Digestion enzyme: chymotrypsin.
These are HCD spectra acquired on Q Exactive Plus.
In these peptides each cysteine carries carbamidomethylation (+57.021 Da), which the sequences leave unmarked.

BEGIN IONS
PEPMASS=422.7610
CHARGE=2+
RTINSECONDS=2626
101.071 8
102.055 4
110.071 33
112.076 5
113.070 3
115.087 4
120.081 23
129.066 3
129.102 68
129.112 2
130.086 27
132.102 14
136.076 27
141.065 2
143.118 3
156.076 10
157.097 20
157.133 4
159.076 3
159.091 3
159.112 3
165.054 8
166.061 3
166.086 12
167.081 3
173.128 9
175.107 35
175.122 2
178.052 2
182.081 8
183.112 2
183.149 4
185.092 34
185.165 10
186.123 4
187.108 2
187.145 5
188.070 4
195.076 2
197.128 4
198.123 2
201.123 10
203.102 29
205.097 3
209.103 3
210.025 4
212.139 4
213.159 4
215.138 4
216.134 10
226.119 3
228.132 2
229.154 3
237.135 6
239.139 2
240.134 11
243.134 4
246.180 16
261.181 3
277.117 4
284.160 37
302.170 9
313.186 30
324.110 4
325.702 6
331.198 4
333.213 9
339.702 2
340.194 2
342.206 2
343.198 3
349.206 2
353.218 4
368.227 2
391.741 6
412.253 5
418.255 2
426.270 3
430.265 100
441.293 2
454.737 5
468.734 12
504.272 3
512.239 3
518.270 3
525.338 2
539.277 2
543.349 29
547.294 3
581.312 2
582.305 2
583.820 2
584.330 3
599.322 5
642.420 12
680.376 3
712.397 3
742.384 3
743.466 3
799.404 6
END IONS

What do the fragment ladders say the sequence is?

Precursor m/z 422.7610, charge 2+, neutral mass 843.507 Da.

y series, read from the C-terminus, starting from water plus a proton (19.018):
y2 246.180: +227.162 = a mass that would fit K + V
y3 333.213: +87.033 = S
y4 430.265: +97.052 = P
y5 543.349: +113.084 = L/I
y6 642.420: +99.071 = V
y7 743.466: +101.046 = T
Step from the final y ion to the whole peptide (MH+): 101.05 = T

We read the b series from the N-terminus, starting from a proton (1.007):
b2 203.102: +202.095 = a mass that would fit A + M, or T + T
b3 302.170: +99.068 = V

Partial sequence: TTVLPS<gap 227.162>. L stands for leucine or isoleucine, which have the same mass.

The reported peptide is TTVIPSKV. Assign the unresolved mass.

- KV: calculated 227.163, observed 227.162
The peptide's calculated mass is 843.507 Da.

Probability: 0.99
Peak identities: 175.107 [a2]; 185.092 [b2-H2O]; 203.102 [b2]; 229.154 [y2-NH3]; 246.180 [y2]; 284.160 [b3-H2O]; 302.170 [b3]; 313.186 [int. PSK]; 333.213 [y3]; 412.253 [y4-H2O]; 426.270 [int. IPSK]; 430.265 [y4]; 525.338 [y5-H2O]; 543.349 [y5]; 642.420 [y6]; 743.466 [y7]